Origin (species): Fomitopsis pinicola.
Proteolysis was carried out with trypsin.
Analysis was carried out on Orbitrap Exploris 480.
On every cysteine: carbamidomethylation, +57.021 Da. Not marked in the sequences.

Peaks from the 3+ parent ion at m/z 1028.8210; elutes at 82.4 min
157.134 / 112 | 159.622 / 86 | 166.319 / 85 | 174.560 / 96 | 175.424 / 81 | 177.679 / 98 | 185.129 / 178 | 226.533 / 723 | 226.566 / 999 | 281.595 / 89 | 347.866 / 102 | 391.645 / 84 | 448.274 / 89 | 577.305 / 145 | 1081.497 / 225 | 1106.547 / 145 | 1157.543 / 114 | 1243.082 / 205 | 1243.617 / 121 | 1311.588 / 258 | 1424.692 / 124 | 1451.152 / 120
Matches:
1. LAGTEEGDTPDRVGYVLTEGGFGADMGLEK (about even, 60%)
Matched peaks:
157.134 / 112 a2 | 159.622 / 86 unassigned | 166.319 / 85 unassigned | 174.560 / 96 unassigned | 175.424 / 81 unassigned | 177.679 / 98 unassigned | 185.129 / 178 b2 | 226.533 / 723 unassigned | 226.566 / 999 unassigned | 281.595 / 89 unassigned | 347.866 / 102 unassigned | 391.645 / 84 unassigned | 448.274 / 89 unassigned | 577.305 / 145 y5 | 1081.497 / 225 y11 | 1106.547 / 145 unassigned | 1157.543 / 114 unassigned | 1243.082 / 205 unassigned | 1243.617 / 121 unassigned | 1311.588 / 258 y13 | 1424.692 / 124 y14 | 1451.152 / 120 unassigned